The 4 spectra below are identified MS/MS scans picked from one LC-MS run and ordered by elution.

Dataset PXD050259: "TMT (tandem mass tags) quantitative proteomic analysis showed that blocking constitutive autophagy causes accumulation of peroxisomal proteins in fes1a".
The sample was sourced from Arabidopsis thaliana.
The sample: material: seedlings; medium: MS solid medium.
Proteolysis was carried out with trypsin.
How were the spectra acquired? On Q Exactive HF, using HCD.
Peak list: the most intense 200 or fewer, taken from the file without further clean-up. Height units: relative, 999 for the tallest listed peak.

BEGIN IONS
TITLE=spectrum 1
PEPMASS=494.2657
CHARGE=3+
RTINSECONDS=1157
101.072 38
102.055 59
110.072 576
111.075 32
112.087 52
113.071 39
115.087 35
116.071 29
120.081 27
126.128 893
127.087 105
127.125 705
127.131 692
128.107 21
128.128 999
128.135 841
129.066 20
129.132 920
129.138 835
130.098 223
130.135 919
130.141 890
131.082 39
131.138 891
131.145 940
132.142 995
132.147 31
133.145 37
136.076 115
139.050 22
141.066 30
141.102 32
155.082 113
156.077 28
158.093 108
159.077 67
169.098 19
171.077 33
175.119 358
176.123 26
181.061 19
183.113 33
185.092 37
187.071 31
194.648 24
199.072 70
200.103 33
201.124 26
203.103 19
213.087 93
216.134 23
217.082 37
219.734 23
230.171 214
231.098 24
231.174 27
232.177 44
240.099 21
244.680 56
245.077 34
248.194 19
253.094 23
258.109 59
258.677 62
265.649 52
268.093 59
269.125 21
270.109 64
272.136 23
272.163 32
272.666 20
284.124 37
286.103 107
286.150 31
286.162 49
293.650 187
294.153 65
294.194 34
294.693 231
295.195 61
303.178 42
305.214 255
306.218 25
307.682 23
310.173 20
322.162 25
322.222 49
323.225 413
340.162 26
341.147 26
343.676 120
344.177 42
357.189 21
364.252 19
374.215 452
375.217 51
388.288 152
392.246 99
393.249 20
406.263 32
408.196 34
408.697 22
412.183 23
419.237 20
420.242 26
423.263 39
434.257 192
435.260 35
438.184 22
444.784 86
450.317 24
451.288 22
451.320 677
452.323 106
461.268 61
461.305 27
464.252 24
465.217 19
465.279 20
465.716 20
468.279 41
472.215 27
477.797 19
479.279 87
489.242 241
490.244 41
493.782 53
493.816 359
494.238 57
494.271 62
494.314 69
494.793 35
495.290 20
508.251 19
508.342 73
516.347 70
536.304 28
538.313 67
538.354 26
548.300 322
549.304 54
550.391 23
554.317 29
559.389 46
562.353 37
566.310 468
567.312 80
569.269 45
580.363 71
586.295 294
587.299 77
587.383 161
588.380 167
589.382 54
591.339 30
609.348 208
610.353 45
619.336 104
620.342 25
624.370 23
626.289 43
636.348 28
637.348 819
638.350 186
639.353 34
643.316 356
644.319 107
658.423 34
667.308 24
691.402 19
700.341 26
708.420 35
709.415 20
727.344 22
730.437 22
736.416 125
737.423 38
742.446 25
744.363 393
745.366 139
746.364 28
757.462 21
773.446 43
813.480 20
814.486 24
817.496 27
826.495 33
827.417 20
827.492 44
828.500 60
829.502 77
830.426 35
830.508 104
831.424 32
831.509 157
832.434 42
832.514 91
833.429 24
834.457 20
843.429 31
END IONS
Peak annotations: 175.119 is y1 | 303.178 is y2 | 374.215 is y3 | 489.242 is y4 | 586.295 is y5 | 293.650 is y5^2+ | 643.316 is y6 | 322.162 is y6^2+ | 744.363 is y7 | 843.429 is y8 | 392.246 is b1 | 479.279 is b2 | 566.310 is b3 | 637.348 is b4 | 736.416 is b5 | 158.093 is y1-17 | 286.150 is y2-17 | 357.189 is y3-17 | 472.215 is y4-17 | 569.269 is y5-17 | 626.289 is y6-17 | 461.268 is b2-18 | 548.300 is b3-18 | 619.336 is b4-18 | 364.252 is a1 | 451.288 is a2 | 538.313 is a3 | 609.348 is a4 | 708.420 is a5 | 127.087 is GP-28 internal | 131.082 is SA-28 internal | 141.066 is SA-18 internal | 155.082 is GP internal | 159.077 is SA internal | 183.113 is VT-18 internal | 185.092 is PD-28 internal | 187.071 is DA internal | 200.103 is AQ internal | 201.124 is VT internal | 213.087 is PD internal | 270.109 is GPD internal | 272.163 is AVT internal | 284.124 is PDA internal | 341.147 is GPDA internal | 412.183 is PDAQ internal | 101.072 is imm(Q) | 112.087 is imm(R-17) | 305.214 is whole tag | 126.128 is reporter | 127.125 is reporter | 127.131 is reporter | 128.128 is reporter | 128.135 is reporter | 129.132 is reporter | 129.138 is reporter | 130.135 is reporter | 130.141 is reporter | 131.138 is reporter | 131.145 is reporter | 132.142 is reporter | 132.147 is reporter | 133.145 is reporter | 176.123 is y1 isotope | 294.153 is y5^2+ isotope | 306.218 is whole tag isotope | 375.217 is y3 isotope | 393.249 is b1 isotope | 490.244 is y4 isotope | 549.304 is b3-18 isotope | 567.312 is b3 isotope | 587.299 is y5 isotope | 610.353 is a4 isotope | 620.342 is b4-18 isotope | 638.350 is b4 isotope | 639.353 is b4 2nd isotope | 644.319 is y6 isotope | 737.423 is b5 isotope | 745.366 is y7 isotope | 746.364 is y7 2nd isotope
First choice: (tmtpro)-SSSAVTGPDAQR isolated at M+1
Confidence in the match: 0.99
Share of listed intensity explained: 70%
Cleavages seen: 11 of 11

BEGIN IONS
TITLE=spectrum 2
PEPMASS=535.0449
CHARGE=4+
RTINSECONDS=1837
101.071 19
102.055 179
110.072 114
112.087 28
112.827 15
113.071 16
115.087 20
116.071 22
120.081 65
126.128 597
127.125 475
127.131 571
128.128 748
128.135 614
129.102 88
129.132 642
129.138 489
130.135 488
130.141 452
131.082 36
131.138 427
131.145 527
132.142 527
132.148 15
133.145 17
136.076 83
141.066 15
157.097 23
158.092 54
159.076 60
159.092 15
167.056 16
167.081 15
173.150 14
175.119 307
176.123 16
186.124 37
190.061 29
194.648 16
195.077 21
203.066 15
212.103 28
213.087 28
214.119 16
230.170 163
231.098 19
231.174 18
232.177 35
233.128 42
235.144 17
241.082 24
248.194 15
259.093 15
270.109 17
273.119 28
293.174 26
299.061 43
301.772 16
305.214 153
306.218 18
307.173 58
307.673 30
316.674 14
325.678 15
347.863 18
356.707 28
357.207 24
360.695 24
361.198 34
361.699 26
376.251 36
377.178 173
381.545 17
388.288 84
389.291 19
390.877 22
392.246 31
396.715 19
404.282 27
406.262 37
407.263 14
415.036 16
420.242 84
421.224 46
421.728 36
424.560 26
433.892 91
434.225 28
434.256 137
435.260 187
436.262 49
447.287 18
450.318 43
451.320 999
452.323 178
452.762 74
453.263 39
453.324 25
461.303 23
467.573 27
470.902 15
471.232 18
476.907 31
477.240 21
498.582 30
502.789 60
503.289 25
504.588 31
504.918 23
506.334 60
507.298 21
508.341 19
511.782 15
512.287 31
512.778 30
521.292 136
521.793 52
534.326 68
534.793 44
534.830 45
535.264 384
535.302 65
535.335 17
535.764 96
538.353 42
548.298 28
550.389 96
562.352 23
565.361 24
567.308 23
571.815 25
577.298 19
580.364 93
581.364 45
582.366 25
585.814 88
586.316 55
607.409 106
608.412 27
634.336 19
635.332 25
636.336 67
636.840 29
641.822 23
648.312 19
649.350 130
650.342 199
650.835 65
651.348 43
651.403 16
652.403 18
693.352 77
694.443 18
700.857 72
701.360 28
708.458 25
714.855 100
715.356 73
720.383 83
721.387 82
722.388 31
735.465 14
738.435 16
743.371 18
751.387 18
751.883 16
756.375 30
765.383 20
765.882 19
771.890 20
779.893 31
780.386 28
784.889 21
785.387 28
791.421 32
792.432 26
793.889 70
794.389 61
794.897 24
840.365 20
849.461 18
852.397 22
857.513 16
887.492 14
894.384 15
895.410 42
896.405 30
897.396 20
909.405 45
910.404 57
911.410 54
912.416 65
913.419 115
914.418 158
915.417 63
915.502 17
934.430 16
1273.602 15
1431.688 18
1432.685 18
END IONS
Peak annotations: 451.320 is y1 | 550.389 is y2 | 607.409 is y3 | 708.458 is y4 | 434.256 is b1 | 548.298 is b2 | 635.332 is b3 | 452.762 is b5^2+ | 521.292 is b6^2+ | 347.863 is b6^3+ | 585.814 is b7^2+ | 390.877 is b7^3+ | 433.892 is b8^3+ | 714.855 is b9^2+ | 476.907 is b9^3+ | 765.383 is b10^2+ | 793.889 is b11^2+ | 887.492 is b5-17 | 512.287 is b6-18^2+ | 512.778 is b6-17^2+ | 577.298 is b7-17^2+ | 641.822 is b8-17^2+ | 756.375 is b10-18^2+ | 784.889 is b11-18^2+ | 406.262 is a1 | 534.793 is precursor^4+ | 102.055 is imm(E) | 110.072 is imm(H) | 112.087 is imm(R-17) | 305.214 is whole tag | 126.128 is reporter | 127.125 is reporter | 127.131 is reporter | 128.128 is reporter | 128.135 is reporter | 129.132 is reporter | 129.138 is reporter | 130.135 is reporter | 130.141 is reporter | 131.138 is reporter | 131.145 is reporter | 132.142 is reporter | 132.148 is reporter | 133.145 is reporter | 306.218 is whole tag isotope | 407.263 is a1 isotope | 434.225 is b8^3+ isotope | 452.323 is y1 isotope | 453.263 is b5^2+ isotope | 453.324 is y1 2nd isotope | 477.240 is b9^3+ isotope | 521.793 is b6^2+ isotope | 586.316 is b7^2+ isotope | 608.412 is y3 isotope | 636.336 is b3 isotope | 715.356 is b9^2+ isotope | 765.882 is b10^2+ isotope | 785.387 is b11-18^2+ isotope | 794.389 is b11^2+ isotope | 794.897 is b11^2+ 2nd isotope
First choice: (tmtpro)-ENSLRHEEETGVK(tmtpro) isolated at M+1
Confidence in the match: 0.99
Share of listed intensity explained: 63%
Cleavages seen: 11 of 12
Source protein: (thale cress) hypothetical protein (At4g39150, A0A384LIF6)
Position in protein: 322-334

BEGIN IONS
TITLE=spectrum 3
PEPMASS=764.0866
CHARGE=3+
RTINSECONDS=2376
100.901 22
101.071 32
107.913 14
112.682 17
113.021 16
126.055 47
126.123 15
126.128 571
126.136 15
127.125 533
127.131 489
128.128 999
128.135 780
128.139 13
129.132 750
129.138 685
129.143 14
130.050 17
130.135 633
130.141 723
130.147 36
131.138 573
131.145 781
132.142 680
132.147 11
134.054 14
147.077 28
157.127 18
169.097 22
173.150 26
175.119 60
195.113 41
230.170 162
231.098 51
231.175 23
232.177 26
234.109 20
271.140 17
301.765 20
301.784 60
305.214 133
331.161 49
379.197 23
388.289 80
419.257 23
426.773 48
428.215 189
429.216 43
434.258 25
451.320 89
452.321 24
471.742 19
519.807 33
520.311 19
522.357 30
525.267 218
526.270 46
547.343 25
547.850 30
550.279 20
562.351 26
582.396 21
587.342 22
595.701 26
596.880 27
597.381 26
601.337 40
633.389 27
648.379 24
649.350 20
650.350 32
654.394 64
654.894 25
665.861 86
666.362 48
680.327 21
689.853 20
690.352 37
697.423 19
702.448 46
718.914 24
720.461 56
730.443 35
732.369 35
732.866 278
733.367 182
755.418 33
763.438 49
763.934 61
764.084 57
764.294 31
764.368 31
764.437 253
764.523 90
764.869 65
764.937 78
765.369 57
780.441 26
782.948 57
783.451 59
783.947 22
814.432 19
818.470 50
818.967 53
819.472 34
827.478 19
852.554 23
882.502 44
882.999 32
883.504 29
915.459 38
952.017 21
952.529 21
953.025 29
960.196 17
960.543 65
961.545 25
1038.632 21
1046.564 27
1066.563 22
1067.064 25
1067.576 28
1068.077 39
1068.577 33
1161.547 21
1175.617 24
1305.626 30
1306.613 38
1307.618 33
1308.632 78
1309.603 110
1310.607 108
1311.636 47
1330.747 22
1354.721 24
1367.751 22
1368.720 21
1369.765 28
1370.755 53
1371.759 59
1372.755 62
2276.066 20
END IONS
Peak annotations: 147.077 is y1 | 234.109 is y2 | 331.161 is y3 | 428.215 is y4 | 525.267 is y5 | 814.432 is y12^2+ | 434.258 is b1 | 547.343 is b4^2+ | 596.880 is b5^2+ | 654.394 is b6^2+ | 718.914 is b7^2+ | 782.948 is b8^2+ | 818.470 is b9^2+ | 882.502 is b10^2+ | 633.389 is a3 | 379.197 is PPPS internal | 101.071 is imm(Q) | 305.214 is whole tag | 126.123 is reporter | 126.128 is reporter | 126.136 is reporter | 127.125 is reporter | 127.131 is reporter | 128.128 is reporter | 128.135 is reporter | 128.139 is reporter | 129.132 is reporter | 129.138 is reporter | 129.143 is reporter | 130.135 is reporter | 130.141 is reporter | 130.147 is reporter | 131.138 is reporter | 131.145 is reporter | 132.142 is reporter | 132.147 is reporter | 429.216 is y4 isotope | 526.270 is y5 isotope | 547.850 is b4^2+ isotope | 597.381 is b5^2+ isotope | 654.894 is b6^2+ isotope | 783.451 is b8^2+ isotope | 783.947 is b8^2+ 2nd isotope | 818.967 is b9^2+ isotope | 819.472 is b9^2+ 2nd isotope | 882.999 is b10^2+ isotope | 883.504 is b10^2+ 2nd isotope
First choice: (tmtpro)-EVQK(tmtpro)VDEQAQPPPSQ isolated at M+2
Confidence in the match: 0.99
Share of listed intensity explained: 70%
Cleavages seen: 13 of 14

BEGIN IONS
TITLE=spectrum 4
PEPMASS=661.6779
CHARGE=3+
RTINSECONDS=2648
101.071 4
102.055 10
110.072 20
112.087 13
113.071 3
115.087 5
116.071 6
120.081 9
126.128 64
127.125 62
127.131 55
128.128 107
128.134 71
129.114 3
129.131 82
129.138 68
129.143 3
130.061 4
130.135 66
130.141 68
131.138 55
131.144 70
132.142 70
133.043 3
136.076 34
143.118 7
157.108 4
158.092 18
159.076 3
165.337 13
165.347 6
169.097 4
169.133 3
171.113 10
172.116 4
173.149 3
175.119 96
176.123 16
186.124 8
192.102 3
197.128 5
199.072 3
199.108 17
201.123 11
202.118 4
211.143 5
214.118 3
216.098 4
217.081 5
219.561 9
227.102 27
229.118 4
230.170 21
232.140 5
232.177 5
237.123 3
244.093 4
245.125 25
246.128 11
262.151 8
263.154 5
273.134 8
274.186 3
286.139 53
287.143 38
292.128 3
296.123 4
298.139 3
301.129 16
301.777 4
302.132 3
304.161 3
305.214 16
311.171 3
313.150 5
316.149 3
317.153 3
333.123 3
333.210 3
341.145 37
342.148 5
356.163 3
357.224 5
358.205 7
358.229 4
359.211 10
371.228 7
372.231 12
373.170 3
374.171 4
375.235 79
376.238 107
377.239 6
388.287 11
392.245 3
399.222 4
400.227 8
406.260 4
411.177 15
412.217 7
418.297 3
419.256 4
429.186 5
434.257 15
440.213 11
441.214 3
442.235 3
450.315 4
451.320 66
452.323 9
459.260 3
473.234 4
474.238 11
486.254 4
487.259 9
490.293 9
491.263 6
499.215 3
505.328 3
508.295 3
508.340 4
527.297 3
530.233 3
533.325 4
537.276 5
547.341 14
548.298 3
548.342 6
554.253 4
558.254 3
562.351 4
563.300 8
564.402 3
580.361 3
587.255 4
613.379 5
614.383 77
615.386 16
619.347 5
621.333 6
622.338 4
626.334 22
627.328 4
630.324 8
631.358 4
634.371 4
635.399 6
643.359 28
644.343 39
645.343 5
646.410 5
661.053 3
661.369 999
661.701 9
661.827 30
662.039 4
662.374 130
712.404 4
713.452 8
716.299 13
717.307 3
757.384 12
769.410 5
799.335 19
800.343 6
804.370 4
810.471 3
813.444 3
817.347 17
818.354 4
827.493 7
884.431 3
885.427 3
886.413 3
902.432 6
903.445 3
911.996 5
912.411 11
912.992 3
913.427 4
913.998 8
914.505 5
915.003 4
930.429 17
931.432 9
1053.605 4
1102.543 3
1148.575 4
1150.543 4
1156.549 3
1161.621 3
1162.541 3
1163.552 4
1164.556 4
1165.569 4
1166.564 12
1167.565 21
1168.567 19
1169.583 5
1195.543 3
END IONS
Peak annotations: 451.320 is y1 | 614.383 is y2 | 713.452 is y3 | 827.493 is y4 | 527.297 is y6^2+ | 301.129 is b2 | 429.186 is b3 | 530.233 is b4 | 587.255 is b5 | 716.299 is b6 | 817.347 is b7 | 930.429 is b8 | 810.471 is y4-17 | 769.410 is y11-17^2+ | 411.177 is b3-18 | 799.335 is b7-18 | 912.411 is b8-18 | 273.134 is a2 | 902.432 is a8 | 341.145 is PEN internal | 440.213 is PENV internal | 101.071 is imm(Q) | 102.055 is imm(E) | 110.072 is imm(H) | 136.076 is imm(Y) | 305.214 is whole tag | 126.128 is reporter | 127.125 is reporter | 127.131 is reporter | 128.128 is reporter | 128.134 is reporter | 129.131 is reporter | 129.138 is reporter | 129.143 is reporter | 130.135 is reporter | 130.141 is reporter | 131.138 is reporter | 131.144 is reporter | 132.142 is reporter | 302.132 is b2 isotope | 342.148 is PEN internal isotope | 441.214 is PENV internal isotope | 452.323 is y1 isotope | 615.386 is y2 isotope | 717.307 is b6 isotope | 800.343 is b7-18 isotope | 818.354 is b7 isotope | 931.432 is b8 isotope
First choice: HYQTGETLPENVYK(tmtpro)
Confidence in the match: 0.99
Share of listed intensity explained: 35%
Cleavages seen: 11 of 13